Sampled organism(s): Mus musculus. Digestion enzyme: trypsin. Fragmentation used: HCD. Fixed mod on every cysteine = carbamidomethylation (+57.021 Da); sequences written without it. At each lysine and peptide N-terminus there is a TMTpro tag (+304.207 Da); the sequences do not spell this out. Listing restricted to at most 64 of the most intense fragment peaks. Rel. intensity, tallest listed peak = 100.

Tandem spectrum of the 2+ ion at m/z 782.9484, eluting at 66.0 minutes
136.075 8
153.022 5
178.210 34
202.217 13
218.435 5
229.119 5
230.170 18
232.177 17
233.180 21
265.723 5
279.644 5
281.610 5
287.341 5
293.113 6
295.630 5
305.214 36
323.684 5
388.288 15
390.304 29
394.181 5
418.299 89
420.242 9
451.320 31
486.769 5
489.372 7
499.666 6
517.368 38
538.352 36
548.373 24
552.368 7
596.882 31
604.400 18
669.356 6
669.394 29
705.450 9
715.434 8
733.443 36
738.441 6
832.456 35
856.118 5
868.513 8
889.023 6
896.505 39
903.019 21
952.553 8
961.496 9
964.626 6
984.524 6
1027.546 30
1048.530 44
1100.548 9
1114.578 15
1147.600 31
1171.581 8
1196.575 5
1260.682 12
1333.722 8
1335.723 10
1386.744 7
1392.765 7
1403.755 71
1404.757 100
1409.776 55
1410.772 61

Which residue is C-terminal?
K (lysine).

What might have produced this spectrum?
LVSEYMSK, near certain

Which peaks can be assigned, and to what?
451.320 y1 | 538.352 y2 | 669.394 y3 | 832.456 y4 | 961.496 y5 | 1048.530 y6 | 1147.600 y7 | 418.299 b1 | 517.368 b2 | 604.400 b3 | 733.443 b4 | 896.505 b5 | 1027.546 b6 | 1114.578 b7 | 715.434 b4-H2O | 390.304 a1 | 489.372 a2 | 705.450 a4 | 868.513 a5 | 293.113 internal EY | 136.075 immonium Y | 305.214 whole tag

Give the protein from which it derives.
Alcohol dehydrogenase class-3 (Adh5, P28474), residues 331 to 338.

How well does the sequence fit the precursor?
The m/z should be 782.9487 in theory, so the error is -0.3 ppm.